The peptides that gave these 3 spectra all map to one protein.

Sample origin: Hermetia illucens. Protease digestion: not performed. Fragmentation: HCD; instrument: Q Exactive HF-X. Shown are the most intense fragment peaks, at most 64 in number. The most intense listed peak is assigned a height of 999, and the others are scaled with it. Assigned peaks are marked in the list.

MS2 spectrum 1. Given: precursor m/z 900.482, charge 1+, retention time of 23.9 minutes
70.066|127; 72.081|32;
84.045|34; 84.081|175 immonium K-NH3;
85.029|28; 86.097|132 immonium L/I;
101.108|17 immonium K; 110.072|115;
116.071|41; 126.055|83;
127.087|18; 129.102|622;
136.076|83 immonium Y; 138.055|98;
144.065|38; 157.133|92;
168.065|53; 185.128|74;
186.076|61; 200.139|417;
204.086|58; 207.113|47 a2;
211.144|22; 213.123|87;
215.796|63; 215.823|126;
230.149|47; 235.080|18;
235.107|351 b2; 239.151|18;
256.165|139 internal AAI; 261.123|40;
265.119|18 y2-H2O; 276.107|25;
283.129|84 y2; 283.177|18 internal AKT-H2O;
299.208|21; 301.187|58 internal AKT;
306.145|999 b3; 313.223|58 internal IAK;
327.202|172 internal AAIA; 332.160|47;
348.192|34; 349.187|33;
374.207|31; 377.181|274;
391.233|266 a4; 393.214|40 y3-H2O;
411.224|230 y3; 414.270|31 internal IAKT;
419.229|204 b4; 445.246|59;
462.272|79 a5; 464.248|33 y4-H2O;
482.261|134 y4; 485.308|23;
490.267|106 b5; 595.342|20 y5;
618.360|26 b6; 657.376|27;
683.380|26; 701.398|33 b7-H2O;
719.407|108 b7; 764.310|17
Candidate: YAAIAKTY
Probability: 0.99

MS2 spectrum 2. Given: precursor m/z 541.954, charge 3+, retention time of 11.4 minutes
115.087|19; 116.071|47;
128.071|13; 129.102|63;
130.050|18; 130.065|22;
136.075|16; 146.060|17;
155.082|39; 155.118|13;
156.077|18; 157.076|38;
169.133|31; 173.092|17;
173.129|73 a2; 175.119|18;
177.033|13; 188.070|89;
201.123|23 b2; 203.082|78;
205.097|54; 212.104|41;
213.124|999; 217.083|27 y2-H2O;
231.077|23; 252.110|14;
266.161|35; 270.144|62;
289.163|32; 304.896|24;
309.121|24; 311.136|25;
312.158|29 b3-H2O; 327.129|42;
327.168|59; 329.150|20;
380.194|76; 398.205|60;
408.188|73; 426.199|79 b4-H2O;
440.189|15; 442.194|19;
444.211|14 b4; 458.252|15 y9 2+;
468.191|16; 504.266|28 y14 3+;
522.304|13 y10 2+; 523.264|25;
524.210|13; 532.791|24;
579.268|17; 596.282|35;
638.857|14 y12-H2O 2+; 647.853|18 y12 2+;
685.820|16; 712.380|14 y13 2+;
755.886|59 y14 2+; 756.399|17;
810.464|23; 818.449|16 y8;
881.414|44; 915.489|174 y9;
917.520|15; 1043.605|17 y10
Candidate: LSENHKPGGTRLVES
Probability: 0.99

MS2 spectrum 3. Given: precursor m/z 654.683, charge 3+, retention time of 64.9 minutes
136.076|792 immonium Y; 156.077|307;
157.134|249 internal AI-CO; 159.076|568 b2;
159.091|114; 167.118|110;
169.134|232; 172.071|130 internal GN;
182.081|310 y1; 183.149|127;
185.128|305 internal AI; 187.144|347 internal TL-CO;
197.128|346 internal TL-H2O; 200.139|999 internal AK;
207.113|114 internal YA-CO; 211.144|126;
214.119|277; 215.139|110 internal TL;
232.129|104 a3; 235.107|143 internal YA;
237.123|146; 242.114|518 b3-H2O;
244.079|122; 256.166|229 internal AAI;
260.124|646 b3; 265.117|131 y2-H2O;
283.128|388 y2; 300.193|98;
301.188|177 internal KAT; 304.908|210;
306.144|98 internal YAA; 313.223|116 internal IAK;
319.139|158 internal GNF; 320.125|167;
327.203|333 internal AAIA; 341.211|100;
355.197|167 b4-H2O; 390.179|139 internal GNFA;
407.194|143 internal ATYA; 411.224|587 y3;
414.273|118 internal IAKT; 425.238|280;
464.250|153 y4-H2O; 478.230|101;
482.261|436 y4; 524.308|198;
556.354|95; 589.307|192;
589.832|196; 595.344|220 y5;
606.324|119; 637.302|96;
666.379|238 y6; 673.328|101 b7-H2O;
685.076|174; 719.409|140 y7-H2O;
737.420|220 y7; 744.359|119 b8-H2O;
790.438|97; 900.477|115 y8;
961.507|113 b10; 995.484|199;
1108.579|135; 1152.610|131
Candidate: TGTLGNFAKATYAAIAKTY
Probability: 0.99

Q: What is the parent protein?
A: Small ribosomal subunit protein uS5 (HERILL_LOCUS12971, A0A7R8V1P3).

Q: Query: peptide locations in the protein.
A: TGTLGNFAKATYAAIAKTY (215-233), YAAIAKTY (226-233), LSENHKPGGTRLVES (258-272).

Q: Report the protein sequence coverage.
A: The sequence coverage is 34 of 272 residues, equal to 12%.